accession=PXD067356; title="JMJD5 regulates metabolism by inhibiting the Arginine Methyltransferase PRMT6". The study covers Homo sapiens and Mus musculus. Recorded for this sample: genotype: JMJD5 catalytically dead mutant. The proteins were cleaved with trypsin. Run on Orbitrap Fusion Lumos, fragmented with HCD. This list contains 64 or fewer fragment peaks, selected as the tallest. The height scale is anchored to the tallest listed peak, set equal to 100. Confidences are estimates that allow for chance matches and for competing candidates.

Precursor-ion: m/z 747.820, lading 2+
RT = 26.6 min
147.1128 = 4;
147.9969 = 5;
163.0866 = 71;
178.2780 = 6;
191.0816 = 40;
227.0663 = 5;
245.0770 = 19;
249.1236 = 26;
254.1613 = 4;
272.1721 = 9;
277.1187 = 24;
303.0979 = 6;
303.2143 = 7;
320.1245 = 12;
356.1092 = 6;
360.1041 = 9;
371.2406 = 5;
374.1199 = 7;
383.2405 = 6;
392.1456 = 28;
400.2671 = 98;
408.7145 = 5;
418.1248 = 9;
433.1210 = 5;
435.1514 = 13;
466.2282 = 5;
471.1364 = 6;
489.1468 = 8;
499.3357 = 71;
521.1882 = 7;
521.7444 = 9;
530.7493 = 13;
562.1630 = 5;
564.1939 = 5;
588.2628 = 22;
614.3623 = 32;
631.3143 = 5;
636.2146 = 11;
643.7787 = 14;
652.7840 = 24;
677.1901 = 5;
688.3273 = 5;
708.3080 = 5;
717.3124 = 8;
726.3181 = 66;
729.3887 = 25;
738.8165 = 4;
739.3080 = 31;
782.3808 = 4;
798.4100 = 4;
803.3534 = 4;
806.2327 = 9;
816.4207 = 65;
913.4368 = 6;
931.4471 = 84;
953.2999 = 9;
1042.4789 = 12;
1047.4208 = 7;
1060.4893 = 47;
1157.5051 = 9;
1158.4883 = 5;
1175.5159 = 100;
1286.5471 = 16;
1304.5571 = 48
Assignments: {"y10+": 1175.5159, "y3+": 400.2671, "y8+": 931.4471, "y4+": 499.3357, "a1+": 163.0866, "y7+": 816.4207, "y11+": 1304.5571, "y9+": 1060.4893, "b1+": 191.0816, "y5+": 614.3623, "prec-NH3++": 739.3080, "y6+": 729.3887, "y11++": 652.7840, "y10++": 588.2628, "ED internal": 245.0770, "y11-H2O+": 1286.5471, "y11-H2O++": 643.7787, "b3+": 435.1514, "y9++": 530.7493, "y9-H2O+": 1042.4789, "b2+": 320.1245, "y10-H2O+": 1157.5051, "DED internal": 360.1041, "y9-H2O++": 521.7444, "EDED internal": 489.1468, "y2+": 303.2143, "EDE internal": 374.1199, "y3-NH3+": 383.2405, "y8-H2O+": 913.4368, "EDE-H2O internal": 356.1092, "y10-NH3+": 1158.4883, "y8++": 466.2282, "ED-H2O internal": 227.0663, "y7++": 408.7145, "b4+": 564.1939, "DSDD internal": 433.1210, "PR internal": 254.1613, "y1+": 147.1128, "prec-H2O++": 738.8165, "y7-H2O+": 798.4100}
Candidates:
1) [+43.0058]-FEDEDSDDVPRK, probability 0.80
Neutral mass: 1493.625 Da